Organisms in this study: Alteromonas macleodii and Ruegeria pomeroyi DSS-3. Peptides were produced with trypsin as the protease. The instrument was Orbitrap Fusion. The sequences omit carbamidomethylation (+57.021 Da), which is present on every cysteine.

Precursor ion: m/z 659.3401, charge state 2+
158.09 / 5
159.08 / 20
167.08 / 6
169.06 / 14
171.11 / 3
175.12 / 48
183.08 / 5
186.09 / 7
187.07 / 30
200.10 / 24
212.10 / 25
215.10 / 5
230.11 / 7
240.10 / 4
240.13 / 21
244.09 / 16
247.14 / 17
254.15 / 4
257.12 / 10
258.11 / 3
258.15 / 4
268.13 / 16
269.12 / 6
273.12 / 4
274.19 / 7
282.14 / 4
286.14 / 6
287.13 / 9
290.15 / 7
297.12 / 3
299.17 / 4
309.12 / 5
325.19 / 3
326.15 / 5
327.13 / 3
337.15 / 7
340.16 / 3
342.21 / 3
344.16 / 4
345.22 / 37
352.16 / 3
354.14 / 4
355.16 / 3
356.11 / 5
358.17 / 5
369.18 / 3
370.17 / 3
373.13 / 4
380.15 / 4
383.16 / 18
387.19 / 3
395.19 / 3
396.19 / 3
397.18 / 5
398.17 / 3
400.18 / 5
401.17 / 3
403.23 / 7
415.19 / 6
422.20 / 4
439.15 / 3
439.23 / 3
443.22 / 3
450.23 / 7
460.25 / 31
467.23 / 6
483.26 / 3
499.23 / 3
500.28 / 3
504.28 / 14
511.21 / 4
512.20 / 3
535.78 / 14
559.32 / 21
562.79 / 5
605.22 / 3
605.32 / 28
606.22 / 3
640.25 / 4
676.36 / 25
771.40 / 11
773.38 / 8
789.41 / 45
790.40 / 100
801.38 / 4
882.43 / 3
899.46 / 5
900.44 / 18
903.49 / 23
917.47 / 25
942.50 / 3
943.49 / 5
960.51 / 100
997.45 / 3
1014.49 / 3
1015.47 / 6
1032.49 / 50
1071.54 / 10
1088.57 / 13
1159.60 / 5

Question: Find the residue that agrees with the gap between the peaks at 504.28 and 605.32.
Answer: The spacing comes out at 101.04. That corresponds to threonine (T), residue mass 101.05.

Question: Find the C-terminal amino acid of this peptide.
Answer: Arginine, i.e. R.

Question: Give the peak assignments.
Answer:
175.12,y1 +R
290.15,y2 +D
403.23,y3 +L
504.28,y4 +T
605.32,y5 +T
676.36,y6 +A
790.40,y7 +N
903.49,y8 +I
960.51,y9 +G
1088.57,y10 +Q
1159.60,y11 +A
159.08,b2 +AS
230.11,b3 +A
358.17,b4 +Q
415.19,b5 +G
158.09,y1-17
273.12,y2-17
773.38,y7-17
387.19,y7-17^2+
942.50,y9-18
943.49,y9-17
1071.54,y10-17
535.78,y10-18^2+
212.10,b3-18
340.16,b4-18
397.18,b5-18
398.17,b5-17
171.11,internal-GI
186.09,internal-QG
200.10,internal-AQ
257.12,internal-AQG
269.12,internal-SAQ-18
287.13,internal-SAQ
299.17,internal-QGI
344.16,internal-SAQG

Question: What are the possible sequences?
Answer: ASAQGINATTLDR [very high]
Probably mixed in: EGVDQETVDAVR (2+, m/z 659.32): b2 187.07, y2 274.19, b3 286.14, y3 345.22, b4 401.17, y4 460.25, y5 559.32, y7 789.41, y8 917.47, y9 1032.49